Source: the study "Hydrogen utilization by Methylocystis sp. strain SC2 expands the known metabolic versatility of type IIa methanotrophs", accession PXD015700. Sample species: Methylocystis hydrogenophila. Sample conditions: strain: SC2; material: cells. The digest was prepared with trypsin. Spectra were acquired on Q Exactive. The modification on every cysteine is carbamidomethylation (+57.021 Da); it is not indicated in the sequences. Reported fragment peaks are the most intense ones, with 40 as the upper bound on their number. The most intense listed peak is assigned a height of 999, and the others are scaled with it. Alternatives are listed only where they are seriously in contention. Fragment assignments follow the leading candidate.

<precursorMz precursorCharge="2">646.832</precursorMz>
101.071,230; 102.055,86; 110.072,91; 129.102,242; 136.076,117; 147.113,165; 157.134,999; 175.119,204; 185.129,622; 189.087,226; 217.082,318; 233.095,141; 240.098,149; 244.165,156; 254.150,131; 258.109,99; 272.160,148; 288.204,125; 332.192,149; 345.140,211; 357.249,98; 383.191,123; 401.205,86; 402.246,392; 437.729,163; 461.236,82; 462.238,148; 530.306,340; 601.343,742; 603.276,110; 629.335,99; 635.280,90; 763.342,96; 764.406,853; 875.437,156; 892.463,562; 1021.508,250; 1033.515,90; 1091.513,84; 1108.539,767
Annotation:
y1	175.119
y2	288.204
y4	402.246
y5	530.306
y6	601.343
y7	764.406
y8	892.463
y9	1021.508
y10	1108.539
b2	185.129
b3	272.160
b4	401.205
y8-NH3	875.437
y10-NH3	1091.513
b3-H2O	254.150
b4-H2O	383.191
a2	157.134
a3	244.165
int. SE-CO	189.087
int. SE	217.082
int. EQ-H2O	240.098
int. EQ	258.109
int. SEQ	345.140
imm. Q	101.071
imm. E	102.055
imm. Y	136.076
Possible peptides: {"ALSEQYAQGGLR": "99%"}
Modified residues: none | Theoretical neutral mass: 1291.6521 Da | Share of listed intensity explained: 82% | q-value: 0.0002 | Neutral mass: 1291.649 Da